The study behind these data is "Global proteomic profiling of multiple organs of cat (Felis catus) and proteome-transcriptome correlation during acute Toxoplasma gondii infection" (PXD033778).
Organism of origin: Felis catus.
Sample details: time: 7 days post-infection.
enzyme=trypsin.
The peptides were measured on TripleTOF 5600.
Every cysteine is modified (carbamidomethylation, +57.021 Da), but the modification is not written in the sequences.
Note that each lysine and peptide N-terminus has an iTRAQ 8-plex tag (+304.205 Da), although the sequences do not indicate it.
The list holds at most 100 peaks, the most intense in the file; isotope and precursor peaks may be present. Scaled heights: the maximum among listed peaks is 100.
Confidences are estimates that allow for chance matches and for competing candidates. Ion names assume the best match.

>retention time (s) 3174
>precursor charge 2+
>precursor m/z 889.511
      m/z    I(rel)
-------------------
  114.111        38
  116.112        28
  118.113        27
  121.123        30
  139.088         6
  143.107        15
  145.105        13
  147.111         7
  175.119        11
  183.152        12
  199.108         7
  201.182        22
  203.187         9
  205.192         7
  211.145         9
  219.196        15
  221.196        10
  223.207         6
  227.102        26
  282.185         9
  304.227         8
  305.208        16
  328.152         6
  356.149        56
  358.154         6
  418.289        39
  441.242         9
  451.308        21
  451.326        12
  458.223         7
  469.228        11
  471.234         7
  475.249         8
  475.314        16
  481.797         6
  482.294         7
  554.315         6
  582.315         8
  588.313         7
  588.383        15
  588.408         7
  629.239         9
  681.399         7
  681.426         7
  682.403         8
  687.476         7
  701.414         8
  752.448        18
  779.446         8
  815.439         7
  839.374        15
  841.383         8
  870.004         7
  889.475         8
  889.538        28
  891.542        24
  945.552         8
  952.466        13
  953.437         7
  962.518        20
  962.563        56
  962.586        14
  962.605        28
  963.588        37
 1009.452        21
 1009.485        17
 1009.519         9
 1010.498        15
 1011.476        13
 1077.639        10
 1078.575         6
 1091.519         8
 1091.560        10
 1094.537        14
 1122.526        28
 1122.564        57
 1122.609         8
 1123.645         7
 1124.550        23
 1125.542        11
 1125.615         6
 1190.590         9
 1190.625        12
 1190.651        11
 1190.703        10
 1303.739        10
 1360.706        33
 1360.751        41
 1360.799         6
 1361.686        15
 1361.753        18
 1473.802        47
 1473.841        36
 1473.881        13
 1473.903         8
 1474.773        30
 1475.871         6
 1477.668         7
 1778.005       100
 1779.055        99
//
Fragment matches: 175.119 is y1; 475.249 is y3; 701.414 is y5; 815.439 is y6; 962.518 is y7; 1091.560 is y8; 1190.625 is y9; 1303.739 is y10; 1360.751 is y11; 418.289 is b1; 475.314 is b2; 588.408 is b3; 687.476 is b4; 963.588 is b6; 1077.639 is b7; 1190.703 is b8; 458.223 is y3-NH3; 945.552 is b6-H2O; 114.111 is reporter ion; 116.112 is reporter ion; 118.113 is reporter ion; 1361.753 is y11 iso1
Proposed sequence: LGLVEFNILWNR
ID confidence: secure, 99%
Mods: only the fixed ones | Formula: C77[13C]7H132N21[15N]O20 | Matched intensity: 22% | Cleavages seen: 10 of 11 | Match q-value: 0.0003 | Taxon: Felis catus | Neutral mass: 1777.007 Da | Order not shown by the fragments: W10-N11